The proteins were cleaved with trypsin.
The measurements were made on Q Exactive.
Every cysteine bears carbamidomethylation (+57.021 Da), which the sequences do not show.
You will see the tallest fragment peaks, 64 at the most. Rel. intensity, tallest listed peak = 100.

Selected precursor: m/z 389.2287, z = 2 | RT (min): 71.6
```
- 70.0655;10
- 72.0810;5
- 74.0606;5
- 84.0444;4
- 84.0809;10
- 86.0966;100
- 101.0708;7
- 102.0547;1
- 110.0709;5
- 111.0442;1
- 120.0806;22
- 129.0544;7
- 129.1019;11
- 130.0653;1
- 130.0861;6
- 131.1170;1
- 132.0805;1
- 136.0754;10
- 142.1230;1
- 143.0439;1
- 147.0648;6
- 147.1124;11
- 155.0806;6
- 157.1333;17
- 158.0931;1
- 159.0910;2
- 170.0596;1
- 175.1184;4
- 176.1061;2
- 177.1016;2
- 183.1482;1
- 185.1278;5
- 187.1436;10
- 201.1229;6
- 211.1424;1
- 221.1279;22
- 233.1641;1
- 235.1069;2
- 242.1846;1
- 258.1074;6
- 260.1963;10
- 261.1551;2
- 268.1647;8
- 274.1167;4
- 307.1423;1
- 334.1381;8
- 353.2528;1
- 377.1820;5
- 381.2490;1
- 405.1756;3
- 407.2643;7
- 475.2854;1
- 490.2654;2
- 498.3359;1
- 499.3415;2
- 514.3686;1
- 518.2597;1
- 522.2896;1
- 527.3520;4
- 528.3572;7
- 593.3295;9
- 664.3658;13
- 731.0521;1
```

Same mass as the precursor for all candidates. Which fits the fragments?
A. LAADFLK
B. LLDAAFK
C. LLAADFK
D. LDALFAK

Answer A: LAADFLK.

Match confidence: almost certain
Peaks accounted for:
- 84.0809: K-NH3 immonium
- 86.0966: L/I immonium
- 120.0806: F immonium
- 129.1019: y1-H2O+
- 130.0861: y1-NH3+
- 147.1124: y1+
- 157.1333: a2+
- 185.1278: b2+
- 242.1846: y2-H2O+
- 258.1074: internal AAD
- 260.1963: y2+
- 334.1381: internal ADF
- 405.1756: internal AADF
- 407.2643: y3+
- 490.2654: a5+
- 518.2597: b5+
- 522.2896: y4+
- 593.3295: y5+
- 664.3658: y6+